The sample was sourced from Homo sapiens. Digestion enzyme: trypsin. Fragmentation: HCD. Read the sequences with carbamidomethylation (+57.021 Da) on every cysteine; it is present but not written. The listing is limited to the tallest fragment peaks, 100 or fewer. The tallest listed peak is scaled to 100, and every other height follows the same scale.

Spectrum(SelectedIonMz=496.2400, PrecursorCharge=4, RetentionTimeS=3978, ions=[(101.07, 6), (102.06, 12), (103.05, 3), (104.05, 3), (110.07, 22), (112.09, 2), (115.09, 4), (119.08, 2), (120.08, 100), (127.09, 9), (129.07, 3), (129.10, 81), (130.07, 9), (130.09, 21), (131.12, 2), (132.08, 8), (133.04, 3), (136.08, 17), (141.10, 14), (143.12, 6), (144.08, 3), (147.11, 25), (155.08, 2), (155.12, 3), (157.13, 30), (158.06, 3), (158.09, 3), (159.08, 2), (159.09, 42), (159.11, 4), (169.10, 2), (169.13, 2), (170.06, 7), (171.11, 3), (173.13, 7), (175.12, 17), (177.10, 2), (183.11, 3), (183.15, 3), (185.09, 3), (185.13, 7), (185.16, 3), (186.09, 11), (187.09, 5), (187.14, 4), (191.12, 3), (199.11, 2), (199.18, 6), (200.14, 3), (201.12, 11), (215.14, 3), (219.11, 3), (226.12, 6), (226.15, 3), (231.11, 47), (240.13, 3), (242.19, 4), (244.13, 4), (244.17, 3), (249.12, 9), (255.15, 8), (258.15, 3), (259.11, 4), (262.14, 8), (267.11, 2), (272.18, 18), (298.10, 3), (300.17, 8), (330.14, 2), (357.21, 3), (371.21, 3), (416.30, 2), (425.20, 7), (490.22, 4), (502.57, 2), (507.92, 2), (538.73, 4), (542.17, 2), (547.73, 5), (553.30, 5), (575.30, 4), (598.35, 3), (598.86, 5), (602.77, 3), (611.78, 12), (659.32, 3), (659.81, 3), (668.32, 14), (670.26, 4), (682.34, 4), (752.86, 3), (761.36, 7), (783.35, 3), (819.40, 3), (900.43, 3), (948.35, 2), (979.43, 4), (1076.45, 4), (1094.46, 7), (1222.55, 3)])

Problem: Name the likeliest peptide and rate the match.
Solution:
1. EFALWLKDCHEKYDK 90%

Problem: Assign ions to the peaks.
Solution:
147.11	y1
262.14	y2
425.20	y3
553.30	y4
682.34	y5
819.40	y6
979.43	y7
490.22	y7++
1094.46	y8
547.73	y8++
1222.55	y9
611.78	y9++
668.32	y10++
761.36	y11++
507.92	y11+++
129.10	y1-H2O
130.09	y1-NH3
244.13	y2-H2O
1076.45	y8-H2O
538.73	y8-H2O++
602.77	y9-H2O++
659.32	y10-H2O++
659.81	y10-NH3++
752.86	y11-NH3++
259.11	b2-H2O
330.14	b3-H2O
102.06	a1
249.12	a2
157.13	int AL-CO
185.13	int AL
191.12	int FA-CO
219.11	int FA
240.13	int EK-H2O
242.19	int LK
258.15	int EK
267.11	int HE
272.18	int LW-CO
298.10	int CH
300.17	int LW
357.21	int LKD
371.21	int ALW
542.17	int DCHE
110.07	imm(H)
120.08	imm(F)
133.04	imm(C(cam))
136.08	imm(Y)
159.09	imm(W)

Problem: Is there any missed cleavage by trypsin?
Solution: After K7 and K12; 2 in total.

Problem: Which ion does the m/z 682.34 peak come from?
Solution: That's y5 at m/z 682.34, in other words the last 5 residues (EKYDK), charge 1+.